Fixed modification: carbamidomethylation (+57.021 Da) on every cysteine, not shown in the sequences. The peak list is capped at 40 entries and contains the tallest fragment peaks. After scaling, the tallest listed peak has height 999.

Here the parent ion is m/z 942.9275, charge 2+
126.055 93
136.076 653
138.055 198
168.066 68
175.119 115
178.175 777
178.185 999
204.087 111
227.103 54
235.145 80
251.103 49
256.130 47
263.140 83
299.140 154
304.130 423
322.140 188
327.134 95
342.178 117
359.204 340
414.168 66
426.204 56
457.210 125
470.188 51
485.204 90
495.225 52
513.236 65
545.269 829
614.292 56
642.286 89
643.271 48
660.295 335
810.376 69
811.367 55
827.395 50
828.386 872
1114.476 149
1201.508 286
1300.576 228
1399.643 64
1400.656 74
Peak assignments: y1 +R = 175.12, y3 +PS = 359.20, y5 +GE = 545.27, y6 +N[Deamidated] = 660.30, y8 +PA = 828.39, y11 +GND = 1114.48, y12 +S = 1201.51, y13 +V = 1300.58, y14 +V = 1399.64, b3 +ASY = 322.14, b4 +Y = 485.20, b8 = 827.40, y3-NH3 = 342.18, y6-H2O = 642.29, y6-NH3 = 643.27, y8-H2O = 810.38, y8-NH3 = 811.37, b3-H2O = 304.13, a4 = 457.21, internal EP = 227.10, internal YV-CO = 235.15, internal SY = 251.10, internal YV = 263.14, internal YY-CO = 299.14, internal YY = 327.13, internal SYY = 414.17, internal YYV = 426.20, internal PAN[Deamidated]GE = 470.19, internal SYYV = 513.24, imm(Y) = 136.08, y14 isotope = 1400.66
Possible identities:
1) ASYYVVSGNDPAN[Deamidated]GEPSR via the M+1 peak | favoured
Observed mass: 1883.840 Da (M+1 peak)

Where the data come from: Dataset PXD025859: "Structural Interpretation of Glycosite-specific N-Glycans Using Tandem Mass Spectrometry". Cleavage enzyme: trypsin. MS/MS on Orbitrap Fusion Lumos, fragmentation by HCD.